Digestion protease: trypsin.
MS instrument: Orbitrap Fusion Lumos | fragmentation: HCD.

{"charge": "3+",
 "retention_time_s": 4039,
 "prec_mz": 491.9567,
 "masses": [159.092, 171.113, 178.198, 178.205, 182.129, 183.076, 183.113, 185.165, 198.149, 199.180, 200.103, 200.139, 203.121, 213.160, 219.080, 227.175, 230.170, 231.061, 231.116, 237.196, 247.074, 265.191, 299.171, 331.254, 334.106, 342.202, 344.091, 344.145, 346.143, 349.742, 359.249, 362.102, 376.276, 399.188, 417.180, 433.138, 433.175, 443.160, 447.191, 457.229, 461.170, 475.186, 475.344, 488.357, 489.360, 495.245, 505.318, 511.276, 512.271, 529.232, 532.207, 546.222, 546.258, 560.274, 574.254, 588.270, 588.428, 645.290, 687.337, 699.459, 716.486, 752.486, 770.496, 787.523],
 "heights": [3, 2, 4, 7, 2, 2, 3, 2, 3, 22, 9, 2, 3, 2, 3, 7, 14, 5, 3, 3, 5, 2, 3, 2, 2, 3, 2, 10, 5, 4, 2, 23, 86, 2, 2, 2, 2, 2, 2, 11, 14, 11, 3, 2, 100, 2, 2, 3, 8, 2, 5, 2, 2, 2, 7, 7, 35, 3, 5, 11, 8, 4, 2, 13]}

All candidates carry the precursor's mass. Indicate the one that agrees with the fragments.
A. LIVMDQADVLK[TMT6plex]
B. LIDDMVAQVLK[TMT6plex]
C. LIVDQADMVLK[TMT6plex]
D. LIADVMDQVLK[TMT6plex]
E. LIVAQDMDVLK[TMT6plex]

Choice B (LIDDMVAQVLK[TMT6plex]).

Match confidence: 0.99
Fragment ions: 489.360 y(2), 376.276 y(1), 588.428 y(3), 362.102 int DDM, 199.180 a(2), 461.170 int DDMV, 230.170 tag ion, 787.523 y(5), 457.229 b(4), 699.459 y(4)-NH3, 475.186 int IDDM, 344.145 int IDD, 200.103 int AQ, 716.486 y(4), 588.270 b(5), 227.175 b(2), 247.074 int DM, 687.337 b(6), 231.061 int DD, 346.143 int DMV, 342.202 b(3), 299.171 int VAQ, 219.080 int DM-CO, 231.116 int MV, 203.121 int MV-CO, 185.165 int VL-CO, 770.496 y(5)-NH3, 560.274 a(5), 213.160 int VL, 417.180 int DMVA, 171.113 int VA, 359.249 y(1)-NH3